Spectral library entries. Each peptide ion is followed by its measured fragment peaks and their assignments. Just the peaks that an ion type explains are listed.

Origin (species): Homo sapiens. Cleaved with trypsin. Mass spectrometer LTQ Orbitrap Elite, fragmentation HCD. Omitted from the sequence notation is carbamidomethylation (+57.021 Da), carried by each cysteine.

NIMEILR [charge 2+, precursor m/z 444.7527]
661.370 100 (y5) | 200.139 81 (a2) | 530.329 30 (y4) | 175.119 15 (y1) | 401.287 12 (y3) | 261.090 9 (int ME) | 228.134 9 (b2) | 271.176 6 (y2-17) |
288.203 6 (y2) | 374.173 6 (int IME) | 512.321 3 (y4-18) | 774.447 3 (y6) | 384.258 3 (y3-17) | 644.344 2 (y5-17) | 158.092 2 (y1-17) | 233.096 2 (int ME-28) |
643.353 1 (y5-18) | 227.174 1 (int IL) | 359.176 1 (b3)
Posterior probability: 99%

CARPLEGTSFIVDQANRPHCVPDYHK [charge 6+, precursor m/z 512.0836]
120.081 100 (imm F) | 477.727 25 (b9-18^2+) | 868.899 18 (y14^2+) | 659.315 18 (y5) | 972.453 16 (b9) | 954.446 16 (b9-18) | 434.211 12 (b8-18^2+) | 447.234 11 (y3) |
747.344 10 (y12^2+) | 136.075 10 (imm Y) | 784.375 9 (b7) | 727.352 9 (b6) | 129.102 9 (y1-18) | 284.171 8 (y2) | 301.129 7 (int YH) | 612.628 7 (y15^3+) |
579.935 7 (y14^3+ 13C) | 147.112 7 (y1) | 598.305 7 (b5) | 867.408 7 (b8-18) | 443.214 6 (b8^2+) | 392.691 6 (b7^2+) | 579.602 6 (y14^3+) | 811.384 6 (y13^2+) |
1119.519 6 (b10) | 885.423 5 (b8) | 364.181 5 (b6^2+) | 918.435 5 (y15^2+) | 266.160 5 (y2-18) | 388.174 4 (b3) | 130.086 4 (y1-17) | 273.133 4 (int YH-28) |
133.043 4 (a1) | 244.092 4 (int DQ) | 738.841 4 (y12-17^2+) | 215.103 4 (int VD) | 860.392 4 (y14-17^2+) | 429.221 4 (y3-18) | 712.334 4 (y11^2+ 13C) | 711.833 3 (y11^2+) |
802.873 3 (y13-17^2+)
Posterior probability: 99%

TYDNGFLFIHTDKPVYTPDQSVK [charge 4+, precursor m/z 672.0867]
237.123 100 (a2) | 136.075 42 (imm Y) | 120.081 21 (imm F) | 937.461 19 (y8) | 807.909 17 (y14^2+) | 1133.588 16 (y10) | 129.102 15 (y1-18) | 287.099 14 (int DNG) |
774.398 13 (y7) | 147.113 11 (y1) | 265.118 10 (b2) | 230.076 9 (int DN) | 937.980 8 (y16^2+) | 994.530 8 (y17^2+) | 130.086 8 (y1-17) | 461.274 7 (y4) |
1036.524 7 (y9) | 169.133 6 (int PV-28) | 319.138 6 (int NGF) | 482.233 5 (int HTDK) | 864.448 4 (y15^2+) | 567.289 4 (y10^2+) | 799.401 4 (y14-17^2+) | 798.910 4 (y14-18^2+) |
380.146 4 (b3) | 197.128 4 (int PV) | 261.158 4 (int FL) | 279.096 4 (int YD) | 434.164 4 (int DNGF) | 251.102 3 (int YD-28) | 239.113 3 (int HT) | 341.142 3 (int PDQ) |
337.181 3 (y6^2+) | 444.244 3 (y4-17) | 213.086 3 (int PD) | 398.217 3 (int FIH) | 251.149 3 (int IH)
Posterior probability: 99%